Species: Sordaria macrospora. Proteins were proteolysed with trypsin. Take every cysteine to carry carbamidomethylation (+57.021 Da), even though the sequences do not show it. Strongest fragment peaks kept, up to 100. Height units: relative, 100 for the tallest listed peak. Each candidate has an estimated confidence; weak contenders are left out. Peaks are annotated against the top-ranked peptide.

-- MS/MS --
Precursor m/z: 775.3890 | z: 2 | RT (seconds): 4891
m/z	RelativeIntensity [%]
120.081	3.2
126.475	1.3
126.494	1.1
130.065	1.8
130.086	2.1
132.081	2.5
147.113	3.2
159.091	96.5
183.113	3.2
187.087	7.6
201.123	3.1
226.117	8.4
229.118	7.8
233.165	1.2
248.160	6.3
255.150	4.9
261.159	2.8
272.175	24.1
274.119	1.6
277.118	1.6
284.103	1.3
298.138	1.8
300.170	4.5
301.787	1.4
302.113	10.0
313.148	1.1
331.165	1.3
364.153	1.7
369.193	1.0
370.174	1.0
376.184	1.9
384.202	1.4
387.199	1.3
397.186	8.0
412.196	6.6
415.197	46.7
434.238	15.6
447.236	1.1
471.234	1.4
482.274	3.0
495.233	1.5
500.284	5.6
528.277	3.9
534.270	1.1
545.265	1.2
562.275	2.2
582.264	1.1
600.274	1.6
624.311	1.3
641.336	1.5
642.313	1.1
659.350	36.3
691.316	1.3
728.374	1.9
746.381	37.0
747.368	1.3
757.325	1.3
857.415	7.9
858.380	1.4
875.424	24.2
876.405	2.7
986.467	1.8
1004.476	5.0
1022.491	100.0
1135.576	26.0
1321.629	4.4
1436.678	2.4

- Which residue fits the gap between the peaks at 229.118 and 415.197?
  With a residue mass of 186.079, tryptophan (W) matches the gap of 186.079.

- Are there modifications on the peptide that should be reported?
  No.

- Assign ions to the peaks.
  y1 +K 147.113 | y2 +T 248.160 | y3 +W 434.238 | y5 +PQ 659.350 | y6 +S 746.381 | y7 +E 875.424 | y8 +F 1022.491 | y9 +I 1135.576 | y11 +DW 1436.678 | b2 +LD 229.118 | b3 +W 415.197 | b4 +I 528.277 | y1-NH3 130.086 | y5-H2O 641.336 | y6-H2O 728.374 | y7-H2O 857.415 | y8-H2O 1004.476 | b3-H2O 397.186 | a2 201.123 | a3 387.199 | a4 500.284 | PQ internal 226.117 | IF-CO internal 233.165 | IF internal 261.159 | WI-CO internal 272.175 | DW-CO internal 274.119 | FE internal 277.118 | WI internal 300.170 | DW internal 302.113 | SPQ internal 313.148 | PQW internal 412.196 | WIF internal 447.236 | immonium F 120.081 | immonium W 159.091

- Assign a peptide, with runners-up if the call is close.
  1. LDWIFESPQWTK	99%

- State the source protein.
  Calpain catalytic domain-containing protein (SMACR_04079, A0A8S8ZMG9), residues 188 to 199.